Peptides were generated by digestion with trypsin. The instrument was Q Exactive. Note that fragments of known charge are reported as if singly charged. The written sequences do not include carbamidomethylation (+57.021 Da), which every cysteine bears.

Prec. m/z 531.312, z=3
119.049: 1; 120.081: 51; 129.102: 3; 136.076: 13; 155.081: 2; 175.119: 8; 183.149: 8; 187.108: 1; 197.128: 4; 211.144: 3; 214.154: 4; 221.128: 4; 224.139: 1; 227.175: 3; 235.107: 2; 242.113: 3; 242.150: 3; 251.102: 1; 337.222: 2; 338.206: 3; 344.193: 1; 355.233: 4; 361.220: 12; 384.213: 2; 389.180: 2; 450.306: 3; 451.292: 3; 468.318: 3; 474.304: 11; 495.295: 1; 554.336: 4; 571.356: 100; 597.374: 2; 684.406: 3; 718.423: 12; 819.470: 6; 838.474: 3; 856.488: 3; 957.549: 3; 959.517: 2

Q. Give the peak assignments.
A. 175.119 y1 +R | 361.220 y3 +SV | 474.304 y4 +I | 571.356 y5 +P | 718.423 y6 +F | 819.470 y7 +T | 242.150 b2 +QI | 355.233 b3 +L | 468.318 b4 +L | 344.193 y3-NH3 | 224.139 b2-H2O | 337.222 b3-H2O | 338.206 b3-NH3 | 450.306 b4-H2O | 451.292 b4-NH3 | 597.374 b5-H2O | 684.406 b6-H2O | 856.488 b8-H2O | 214.154 a2 | 183.149 int. PI-CO | 187.108 int. SV | 211.144 int. PI | 227.175 int. IL | 235.107 int. FS | 120.081 immonium F

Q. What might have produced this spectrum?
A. QILLFSATFPISVR
Probability correct: 99%

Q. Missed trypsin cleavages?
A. There are none.

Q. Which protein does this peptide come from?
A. RNA helicase (NEMVEDRAFT_v1g167719, A7S8H2), residues 222 to 235.

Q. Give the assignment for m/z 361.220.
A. mz=361.220; ion=y3; description=the last 3 residues (SVR), charge 1+